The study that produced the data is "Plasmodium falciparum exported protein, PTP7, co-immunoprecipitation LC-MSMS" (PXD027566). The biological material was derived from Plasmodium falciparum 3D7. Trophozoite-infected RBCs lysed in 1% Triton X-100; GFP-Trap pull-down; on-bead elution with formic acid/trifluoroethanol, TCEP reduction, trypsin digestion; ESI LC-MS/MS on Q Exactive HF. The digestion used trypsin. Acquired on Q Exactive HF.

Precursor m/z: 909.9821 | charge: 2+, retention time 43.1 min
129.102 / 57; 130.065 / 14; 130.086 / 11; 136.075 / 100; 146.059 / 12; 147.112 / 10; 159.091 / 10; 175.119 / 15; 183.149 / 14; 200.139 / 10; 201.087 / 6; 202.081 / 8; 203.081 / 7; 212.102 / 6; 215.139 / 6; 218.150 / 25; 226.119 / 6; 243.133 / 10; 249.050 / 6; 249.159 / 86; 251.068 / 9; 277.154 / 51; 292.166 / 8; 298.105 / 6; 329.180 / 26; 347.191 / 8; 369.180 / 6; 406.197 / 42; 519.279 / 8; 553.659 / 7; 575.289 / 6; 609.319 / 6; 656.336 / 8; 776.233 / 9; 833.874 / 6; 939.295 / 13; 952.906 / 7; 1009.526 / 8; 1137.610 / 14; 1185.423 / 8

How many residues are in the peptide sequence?
Peptide length = 15 residues.

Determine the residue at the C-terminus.
The residue is lysine (K).

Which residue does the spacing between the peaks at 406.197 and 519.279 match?
Peak-to-peak difference 113.082; matches leucine or isoleucine (L/I), residue mass 113.084.

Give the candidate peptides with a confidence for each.
YLELYKETVAYVEAK, 99%

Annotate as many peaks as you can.
129.102 = y1-H2O, 130.086 = y1-NH3, 136.075 = Y immonium, 147.112 = y1, 200.139 = y2-H2O, 201.087 = int EA, 215.139 = int LE-CO, 218.150 = y2, 243.133 = int LE, 249.159 = a2, 277.154 = b2, 292.166 = int YK, 329.180 = y3-H2O, 347.191 = y3, 406.197 = b3, 519.279 = b4, 609.319 = y5, 1009.526 = y9, 1137.610 = y10

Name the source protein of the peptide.
Heat shock protein 101 (PF3D7_1116800, Q8IIJ8), residues 540 to 554.

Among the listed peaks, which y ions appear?
y1, y2, y3, y5, y9 and y10.

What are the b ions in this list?
b2, b3 and b4.

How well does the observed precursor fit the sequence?
Since the calculated m/z is 909.9798, the error works out to +2.5 ppm.